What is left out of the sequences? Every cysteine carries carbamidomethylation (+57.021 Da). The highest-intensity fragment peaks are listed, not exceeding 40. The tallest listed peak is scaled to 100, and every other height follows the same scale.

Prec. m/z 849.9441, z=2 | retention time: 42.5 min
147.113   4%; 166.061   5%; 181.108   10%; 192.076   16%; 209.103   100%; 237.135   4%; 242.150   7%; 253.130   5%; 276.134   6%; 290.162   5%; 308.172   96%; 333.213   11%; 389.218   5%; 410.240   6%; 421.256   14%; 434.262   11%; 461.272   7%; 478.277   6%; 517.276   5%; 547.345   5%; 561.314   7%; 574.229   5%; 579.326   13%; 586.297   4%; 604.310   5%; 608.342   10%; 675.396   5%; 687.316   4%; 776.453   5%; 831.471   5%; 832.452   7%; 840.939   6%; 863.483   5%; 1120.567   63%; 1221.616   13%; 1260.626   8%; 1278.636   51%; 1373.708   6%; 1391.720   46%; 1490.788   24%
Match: AHVIGTPCSTQISSLK
Estimated confidence: secure
Lower-ranked matches: none found
PTMs: only the fixed ones; Calculated mass: 1697.8771 Da; Matched intensity: 83%; From protein: Oligodendrocyte-myelin glycoprotein (OMG, P23515); Taxon: Homo sapiens
Fragment annotation:
147.113   4% (y1); 166.061   5% (?); 181.108   10% (a2); 192.076   16% (?); 209.103   100% (b2); 237.135   4% (internal-HV); 242.150   7% (internal-QI); 253.130   5% (?); 276.134   6% (?); 290.162   5% (b3-H2O); 308.172   96% (b3); 333.213   11% (?); 389.218   5% (?); 410.240   6% (?); 421.256   14% (b4); 434.262   11% (y4); 461.272   7% (?); 478.277   6% (b5); 517.276   5% (?); 547.345   5% (y5); 561.314   7% (b6-H2O); 574.229   5% (internal-PCSTQ); 579.326   13% (b6); 586.297   4% (?); 604.310   5% (?); 608.342   10% (?); 675.396   5% (?); 687.316   4% (internal-PCSTQI); 776.453   5% (y7); 831.471   5% (?); 832.452   7% (?); 840.939   6% (p-H2O++); 863.483   5% (y8); 1120.567   63% (y10); 1221.616   13% (y11); 1260.626   8% (y12-H2O); 1278.636   51% (y12); 1373.708   6% (y13-H2O); 1391.720   46% (y13); 1490.788   24% (y14)

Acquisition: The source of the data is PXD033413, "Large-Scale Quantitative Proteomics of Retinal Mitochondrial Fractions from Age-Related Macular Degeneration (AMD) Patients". Sampled organism(s): Homo sapiens. Recorded for this sample: material: retinal pigment epithelium, organelle-enriched fraction; clinical group: no AMD (Minnesota Grading System stage 1). The protein sample was treated with trypsin for digestion. Acquisition was done on Orbitrap Fusion Lumos.